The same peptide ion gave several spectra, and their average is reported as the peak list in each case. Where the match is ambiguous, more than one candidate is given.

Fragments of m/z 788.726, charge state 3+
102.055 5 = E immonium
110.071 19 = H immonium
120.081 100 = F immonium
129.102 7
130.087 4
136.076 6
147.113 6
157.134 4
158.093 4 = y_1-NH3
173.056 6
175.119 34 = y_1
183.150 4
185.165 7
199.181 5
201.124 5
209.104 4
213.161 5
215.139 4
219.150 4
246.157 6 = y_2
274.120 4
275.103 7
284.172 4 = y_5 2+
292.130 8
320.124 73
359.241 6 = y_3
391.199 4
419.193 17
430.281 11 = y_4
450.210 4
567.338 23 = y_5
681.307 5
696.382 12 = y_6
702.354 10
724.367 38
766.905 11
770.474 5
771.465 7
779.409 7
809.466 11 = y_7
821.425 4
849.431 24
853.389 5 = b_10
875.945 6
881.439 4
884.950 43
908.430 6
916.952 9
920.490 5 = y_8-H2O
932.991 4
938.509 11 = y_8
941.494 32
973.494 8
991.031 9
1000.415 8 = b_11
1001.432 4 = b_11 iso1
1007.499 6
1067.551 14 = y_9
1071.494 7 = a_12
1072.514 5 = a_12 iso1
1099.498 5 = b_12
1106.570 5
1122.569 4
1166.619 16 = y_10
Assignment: DGFVIAGGGGM[Oxidation]VVVEELEHALAR with a sodium ion in place of a proton (+21.982 Da); the site is not settled
Posterior probability: 99%
Protein: 3-oxoacyl-[acyl-carrier-protein] synthase 1 (fabB, P0A953)

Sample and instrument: Source species: Escherichia coli. Fragmentation used: HCD.